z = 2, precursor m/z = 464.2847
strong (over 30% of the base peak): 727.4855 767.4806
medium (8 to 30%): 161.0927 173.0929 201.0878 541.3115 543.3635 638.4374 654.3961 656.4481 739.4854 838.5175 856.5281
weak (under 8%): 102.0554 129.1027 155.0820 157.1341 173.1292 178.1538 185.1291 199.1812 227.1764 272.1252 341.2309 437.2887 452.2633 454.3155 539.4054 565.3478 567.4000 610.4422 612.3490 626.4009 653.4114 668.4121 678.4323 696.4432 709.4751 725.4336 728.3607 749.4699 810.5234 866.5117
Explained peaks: [(161.0927, "y2 +AA"), (543.3635, "y5 +RIL"), (656.4481, "y6 +I"), (727.4855, "y7 +A"), (856.5281, "y8 +E"), (201.0878, "b2 +AE"), (272.1252, "b3 +A"), (541.3115, "b5 +IR"), (654.3961, "b6 +I"), (767.4806, "b7 +L"), (838.5175, "b8 +A"), (749.4699, "b7-H2O"), (173.0929, "a2"), (626.4009, "a6"), (739.4854, "a7"), (810.5234, "a8"), (157.1341, "AI-CO internal"), (185.1291, "AI internal"), (199.1812, "IL-CO internal"), (227.1764, "IL internal"), (341.2309, "AIR internal"), (454.3155, "AIRI internal"), (102.0554, "imm E")]
Interpretation: AEAIRILAA, secure, 99%
Chemical formula: C41H74N12O12
Mass error: -0.1 ppm
Explained intensity: 86%
Bond coverage: 8 of 8
Protein match: Stomatin-like protein 2, mitochondrial (STOML2, Q9UJZ1)
Location: 255-263
Taxon: Homo sapiens
Neutral mass: 926.555 Da
Residues the ladder does not order: none

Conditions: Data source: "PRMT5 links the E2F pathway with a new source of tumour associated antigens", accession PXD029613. The sample was sourced from Homo sapiens. Conditions of this sample: strain: HCT116; material: colon cancer cells. Data were acquired on peptides that had not been treated with a protease. Acquisition was done on Orbitrap Fusion Lumos.